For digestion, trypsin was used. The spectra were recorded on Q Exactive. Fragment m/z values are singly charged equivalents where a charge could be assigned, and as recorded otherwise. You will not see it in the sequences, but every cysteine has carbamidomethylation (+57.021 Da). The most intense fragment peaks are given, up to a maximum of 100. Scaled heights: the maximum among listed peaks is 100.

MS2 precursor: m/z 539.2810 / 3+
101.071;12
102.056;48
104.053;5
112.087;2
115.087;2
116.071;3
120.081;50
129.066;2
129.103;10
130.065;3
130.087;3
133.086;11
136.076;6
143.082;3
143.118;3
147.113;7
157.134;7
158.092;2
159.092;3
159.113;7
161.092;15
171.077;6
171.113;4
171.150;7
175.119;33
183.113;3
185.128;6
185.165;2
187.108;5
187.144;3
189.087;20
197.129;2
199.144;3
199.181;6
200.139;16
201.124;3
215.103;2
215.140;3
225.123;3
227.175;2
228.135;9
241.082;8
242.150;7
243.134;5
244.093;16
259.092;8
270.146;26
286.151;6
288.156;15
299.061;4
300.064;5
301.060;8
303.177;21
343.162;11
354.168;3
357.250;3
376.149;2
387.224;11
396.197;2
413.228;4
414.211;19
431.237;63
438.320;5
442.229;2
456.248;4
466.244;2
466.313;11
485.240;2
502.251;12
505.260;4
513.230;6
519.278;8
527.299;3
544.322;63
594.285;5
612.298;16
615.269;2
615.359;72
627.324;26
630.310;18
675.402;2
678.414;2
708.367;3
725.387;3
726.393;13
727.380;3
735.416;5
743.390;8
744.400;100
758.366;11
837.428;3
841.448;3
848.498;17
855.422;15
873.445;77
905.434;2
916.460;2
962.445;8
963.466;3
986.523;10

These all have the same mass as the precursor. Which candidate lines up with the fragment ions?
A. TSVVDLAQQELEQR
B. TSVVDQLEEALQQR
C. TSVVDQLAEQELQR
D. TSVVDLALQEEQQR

B. Per candidate, the matched b and y ions number 6 for A, 14 for B, 10 for C and 7 for D.

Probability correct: 99%
Peak labels: [(101.071, "Imm-Q"), (102.056, "Imm-E"), (112.087, "Imm-R-NH3"), (157.134, "internal AL-CO"), (158.092, "y_1-NH3+"), (159.113, "internal SV-CO"), (161.092, "a_2+"), (171.077, "b_2-H2O+"), (171.150, "internal VV-CO"), (175.119, "y_1+"), (185.128, "internal AL"), (187.108, "internal SV"), (189.087, "b_2+"), (199.144, "internal VV"), (215.103, "internal VD"), (215.140, "internal LE-CO"), (225.123, "internal LE-H2O"), (241.082, "internal EE-H2O"), (242.150, "internal QL"), (243.134, "internal LE"), (244.093, "internal DQ"), (259.092, "internal EE"), (270.146, "b_3-H2O+"), (286.151, "y_2-NH3+"), (288.156, "b_3+"), (303.177, "y_2+"), (343.162, "internal VDQ"), (387.224, "b_4+"), (413.228, "y_3-H2O+"), (414.211, "y_3-NH3+"), (431.237, "y_3+"), (442.229, "internal VVDQ"), (456.248, "internal VDQL"), (502.251, "b_5+"), (527.299, "y_4-NH3+"), (544.322, "y_4+"), (612.298, "b_6-H2O+"), (615.359, "y_5+"), (630.310, "b_6+"), (725.387, "b_7-H2O+"), (726.393, "y_6-H2O+"), (727.380, "y_6-NH3+"), (743.390, "b_7+"), (744.400, "y_6+"), (873.445, "y_7+"), (986.523, "y_8+")]